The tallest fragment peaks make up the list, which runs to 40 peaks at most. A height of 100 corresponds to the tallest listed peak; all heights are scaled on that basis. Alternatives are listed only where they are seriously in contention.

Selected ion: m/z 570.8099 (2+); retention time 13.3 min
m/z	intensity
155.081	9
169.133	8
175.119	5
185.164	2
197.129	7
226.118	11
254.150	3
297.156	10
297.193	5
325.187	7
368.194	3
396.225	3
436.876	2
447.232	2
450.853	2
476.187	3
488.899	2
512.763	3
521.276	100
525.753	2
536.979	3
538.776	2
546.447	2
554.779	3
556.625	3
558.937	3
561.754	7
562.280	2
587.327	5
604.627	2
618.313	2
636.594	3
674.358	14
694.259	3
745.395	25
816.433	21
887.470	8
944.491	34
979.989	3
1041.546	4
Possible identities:
#1 VPGAAASNQAVR [secure]
Calculated mass: 1139.6047 Da
Matched intensity: 84%
Bond coverage: 8 of 11
Fragment matches: internal-PG = 155.081; a2 = 169.133; y1 = 175.119; b2 = 197.129; internal-PGA = 226.118; b3 = 254.150; internal-PGAA = 297.156; a4 = 297.193; b4 = 325.187; internal-PGAAA = 368.194; b5 = 396.225; y11-17^2 = 512.763; y11^2 = 521.276; y5 = 587.327; y6 = 674.358; y7 = 745.395; y8 = 816.433; y9 = 887.470; y10 = 944.491; y11 = 1041.546

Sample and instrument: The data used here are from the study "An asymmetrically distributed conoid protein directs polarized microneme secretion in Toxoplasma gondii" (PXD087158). Organism of origin: Toxoplasma gondii ME49. Sample details: extract: streptavidin enrichment of biotinylated proteins, in-gel tryptic digest. Proteins were digested with trypsin.